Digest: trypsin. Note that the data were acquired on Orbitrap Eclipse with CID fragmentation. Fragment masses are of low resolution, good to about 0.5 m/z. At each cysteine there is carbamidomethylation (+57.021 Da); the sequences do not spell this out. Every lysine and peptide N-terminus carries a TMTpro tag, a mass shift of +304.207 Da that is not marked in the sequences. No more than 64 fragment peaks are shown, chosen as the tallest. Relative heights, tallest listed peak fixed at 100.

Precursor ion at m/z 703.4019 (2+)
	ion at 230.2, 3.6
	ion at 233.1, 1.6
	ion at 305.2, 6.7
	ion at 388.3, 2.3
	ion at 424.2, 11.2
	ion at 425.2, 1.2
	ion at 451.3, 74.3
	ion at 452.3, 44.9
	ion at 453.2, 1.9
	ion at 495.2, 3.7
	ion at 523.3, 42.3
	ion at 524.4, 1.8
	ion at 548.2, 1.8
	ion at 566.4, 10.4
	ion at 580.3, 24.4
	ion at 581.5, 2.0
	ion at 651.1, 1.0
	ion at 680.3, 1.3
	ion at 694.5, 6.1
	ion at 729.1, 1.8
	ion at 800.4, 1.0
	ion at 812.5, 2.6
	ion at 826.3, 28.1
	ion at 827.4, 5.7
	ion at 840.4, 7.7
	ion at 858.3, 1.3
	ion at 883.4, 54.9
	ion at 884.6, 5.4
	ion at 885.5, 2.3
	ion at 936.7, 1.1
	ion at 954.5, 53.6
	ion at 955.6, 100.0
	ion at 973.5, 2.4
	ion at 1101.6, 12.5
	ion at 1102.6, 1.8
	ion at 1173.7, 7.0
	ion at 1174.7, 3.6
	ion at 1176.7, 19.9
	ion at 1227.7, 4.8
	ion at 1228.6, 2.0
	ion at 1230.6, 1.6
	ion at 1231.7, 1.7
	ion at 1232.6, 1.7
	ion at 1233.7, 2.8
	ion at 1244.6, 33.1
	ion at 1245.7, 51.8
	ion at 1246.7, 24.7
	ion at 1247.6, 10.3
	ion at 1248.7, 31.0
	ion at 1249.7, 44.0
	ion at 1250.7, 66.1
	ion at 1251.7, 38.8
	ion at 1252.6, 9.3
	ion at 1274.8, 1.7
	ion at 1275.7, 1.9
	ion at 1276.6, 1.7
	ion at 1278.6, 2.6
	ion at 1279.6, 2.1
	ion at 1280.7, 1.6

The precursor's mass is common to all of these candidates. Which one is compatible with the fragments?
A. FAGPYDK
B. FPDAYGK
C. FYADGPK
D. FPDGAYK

A, that is, FAGPYDK. The b and y ions that match come to 11 for A, 4 for B, 6 for C and 4 for D.

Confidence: 0.99
Fragment ions:
451.3 y1
566.4 y2
826.3 y4
883.4 y5
954.5 y6
523.3 b2
580.3 b3
840.4 b5
955.6 b6
424.2 a1
495.2 a2
812.5 a5
694.5 p-H2O^2+
524.4 b2 isotope
581.5 b3 isotope
827.4 y4 isotope
884.6 y5 isotope